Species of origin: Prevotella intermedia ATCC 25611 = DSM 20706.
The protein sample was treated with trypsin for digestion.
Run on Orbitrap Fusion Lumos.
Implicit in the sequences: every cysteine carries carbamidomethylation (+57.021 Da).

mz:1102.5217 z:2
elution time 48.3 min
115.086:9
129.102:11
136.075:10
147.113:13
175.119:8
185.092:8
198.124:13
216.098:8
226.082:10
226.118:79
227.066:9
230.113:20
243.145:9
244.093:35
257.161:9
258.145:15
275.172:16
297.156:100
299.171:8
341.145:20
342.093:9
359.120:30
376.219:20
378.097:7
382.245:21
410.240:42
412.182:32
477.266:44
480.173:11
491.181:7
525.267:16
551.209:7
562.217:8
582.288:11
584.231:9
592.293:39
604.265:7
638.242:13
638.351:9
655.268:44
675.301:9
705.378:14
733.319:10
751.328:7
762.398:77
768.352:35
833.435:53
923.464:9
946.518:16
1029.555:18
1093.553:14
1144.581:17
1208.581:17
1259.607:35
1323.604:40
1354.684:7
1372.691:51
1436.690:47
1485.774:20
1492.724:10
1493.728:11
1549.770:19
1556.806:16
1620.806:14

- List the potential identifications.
  1. NEDPQAIIDDM(ox)LAGLDTTQK 99%

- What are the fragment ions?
  y1-18 (129.102); y1 (147.113); int(PQ-28) (198.124); a2 (216.098); b2-18 (226.082); int(PQ) (226.118); b2-17 (227.066); int(TQ) (230.113); b2 (244.093); y2-18 (257.161); y2-17 (258.145); y2 (275.172); int(PQA) (297.156); int(DPQ) (341.145); b3-17 (342.093); b3 (359.120); y3 (376.219); int(DDM(ox)) (378.097); int(PQAI) (410.240); int(DPQA) (412.182); y4 (477.266); int(IDDM(ox)) (491.181); b5 (584.231); y5 (592.293); b6-17 (638.242); int(PQAIID) (638.351); b6 (655.268); y6 (705.378); b7-17 (751.328); y7 (762.398); b7 (768.352); y8 (833.435); y17^2+ (923.464); y9 (946.518); y10-64 (1029.555); y10 (1093.553); y11-64 (1144.581); y11 (1208.581); y12-64 (1259.607); y12 (1323.604); y13-64 (1372.691); y13 (1436.690); y14-64 (1485.774); y14 (1549.770); y15-64 (1556.806); y15 (1620.806)

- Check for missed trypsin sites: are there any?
  No, none.

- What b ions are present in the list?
  b2, b3, b5, b6 and b7.

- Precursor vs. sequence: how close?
  Using the theoretical m/z of 1102.5230, one obtains an error of -1.2 ppm.

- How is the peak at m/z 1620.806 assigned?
  It is y15 at m/z 1620.806: the last 15 residues (AIIDDMLAGLDTTQK), charge 1+.